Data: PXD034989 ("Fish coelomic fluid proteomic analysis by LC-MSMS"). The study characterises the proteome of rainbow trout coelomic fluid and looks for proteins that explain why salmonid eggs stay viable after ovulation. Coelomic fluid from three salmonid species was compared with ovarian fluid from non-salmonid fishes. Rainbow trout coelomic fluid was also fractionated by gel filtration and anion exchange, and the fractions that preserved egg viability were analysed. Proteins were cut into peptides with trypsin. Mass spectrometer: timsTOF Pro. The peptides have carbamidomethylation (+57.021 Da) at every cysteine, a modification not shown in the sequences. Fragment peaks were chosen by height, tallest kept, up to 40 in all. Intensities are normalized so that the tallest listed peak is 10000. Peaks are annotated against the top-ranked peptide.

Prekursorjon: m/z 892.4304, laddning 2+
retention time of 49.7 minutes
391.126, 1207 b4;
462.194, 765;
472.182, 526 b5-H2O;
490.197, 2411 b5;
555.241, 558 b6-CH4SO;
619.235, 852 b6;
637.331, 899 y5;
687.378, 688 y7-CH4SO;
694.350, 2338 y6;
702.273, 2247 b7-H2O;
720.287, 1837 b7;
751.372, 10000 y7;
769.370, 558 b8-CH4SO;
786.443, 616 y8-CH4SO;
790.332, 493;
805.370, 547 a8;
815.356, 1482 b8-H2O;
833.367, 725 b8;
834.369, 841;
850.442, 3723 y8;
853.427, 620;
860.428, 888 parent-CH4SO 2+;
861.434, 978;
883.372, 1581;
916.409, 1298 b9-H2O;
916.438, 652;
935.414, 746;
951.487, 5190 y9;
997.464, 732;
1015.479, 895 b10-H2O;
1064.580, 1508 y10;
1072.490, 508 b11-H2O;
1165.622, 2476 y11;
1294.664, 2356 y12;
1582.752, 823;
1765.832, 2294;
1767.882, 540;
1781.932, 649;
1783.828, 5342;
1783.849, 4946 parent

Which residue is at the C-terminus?
Arginine, i.e. R.

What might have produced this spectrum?
GGEM(+15.99)VETLTVGGTTM(+15.99)IR (confidence 0.99)

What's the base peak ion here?
At m/z 751.372: y7, corresponding to the last 7 residues (GGTTMIR), charge 1+.